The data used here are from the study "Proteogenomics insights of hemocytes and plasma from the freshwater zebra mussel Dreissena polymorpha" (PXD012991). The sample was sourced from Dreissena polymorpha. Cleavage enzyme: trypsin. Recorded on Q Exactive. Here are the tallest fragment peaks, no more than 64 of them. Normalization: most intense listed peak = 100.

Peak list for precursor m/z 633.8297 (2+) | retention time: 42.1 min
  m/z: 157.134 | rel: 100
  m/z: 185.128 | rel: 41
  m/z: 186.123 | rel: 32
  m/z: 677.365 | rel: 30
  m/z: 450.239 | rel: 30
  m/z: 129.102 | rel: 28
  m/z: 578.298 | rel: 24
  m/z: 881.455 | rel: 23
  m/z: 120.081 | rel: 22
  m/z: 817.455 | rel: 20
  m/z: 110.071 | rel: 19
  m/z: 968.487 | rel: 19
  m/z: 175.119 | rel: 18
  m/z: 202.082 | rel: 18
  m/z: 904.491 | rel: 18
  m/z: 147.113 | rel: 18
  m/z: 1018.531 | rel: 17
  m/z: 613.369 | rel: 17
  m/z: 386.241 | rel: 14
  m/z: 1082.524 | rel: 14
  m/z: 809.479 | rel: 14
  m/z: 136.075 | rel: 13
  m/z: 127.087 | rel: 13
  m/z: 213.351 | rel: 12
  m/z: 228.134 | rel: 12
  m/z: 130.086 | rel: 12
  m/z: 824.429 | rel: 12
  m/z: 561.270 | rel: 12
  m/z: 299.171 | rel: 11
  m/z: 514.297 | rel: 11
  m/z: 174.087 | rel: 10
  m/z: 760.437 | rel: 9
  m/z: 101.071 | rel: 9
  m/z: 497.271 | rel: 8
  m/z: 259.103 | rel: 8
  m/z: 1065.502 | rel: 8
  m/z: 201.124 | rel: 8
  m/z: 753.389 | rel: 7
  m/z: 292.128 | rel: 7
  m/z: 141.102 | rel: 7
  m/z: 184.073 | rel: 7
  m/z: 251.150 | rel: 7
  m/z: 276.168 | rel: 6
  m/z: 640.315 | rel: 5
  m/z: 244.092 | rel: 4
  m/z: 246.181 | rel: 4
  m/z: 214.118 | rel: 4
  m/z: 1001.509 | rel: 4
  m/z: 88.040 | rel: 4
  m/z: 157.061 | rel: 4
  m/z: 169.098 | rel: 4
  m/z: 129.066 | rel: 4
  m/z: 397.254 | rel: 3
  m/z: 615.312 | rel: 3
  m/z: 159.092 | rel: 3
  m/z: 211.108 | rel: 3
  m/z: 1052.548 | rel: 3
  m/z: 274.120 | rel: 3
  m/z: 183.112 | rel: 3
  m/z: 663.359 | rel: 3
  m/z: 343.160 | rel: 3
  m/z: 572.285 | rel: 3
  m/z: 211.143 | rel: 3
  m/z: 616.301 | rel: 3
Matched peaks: 101.071 = Q immonium, 120.081 = F immonium, 129.102 = y1-18, 130.086 = y1-17, 147.113 = y1, 157.134 = a2, 174.087 = internal NS-28, 184.073 = internal NS-18, 185.128 = b2, 202.082 = internal NS, 228.134 = internal LN, 246.181 = y2, 259.103 = internal NSG, 274.120 = internal SGF-18, 292.128 = internal SGF, 299.171 = b3, 386.241 = y4-64, 450.239 = y4, 514.297 = y5-64, 561.270 = y5-17, 572.285 = b6-18, 578.298 = y5, 613.369 = y6-64, 677.365 = y6, 760.437 = y7-64, 817.455 = y8-64, 824.429 = y7, 881.455 = y8, 904.491 = y9-64, 968.487 = y9, 1018.531 = y10-64, 1065.502 = y10-17, 1082.524 = y10
Peptide: ALNSGFVQGM(ox)VK (99%)
Modifications: oxidation on M10; Mass error: +0.8 ppm; Matched intensity: 73%; Bonds covered: 9 of 11; Order not shown by the fragments: A1-L2, G9-M10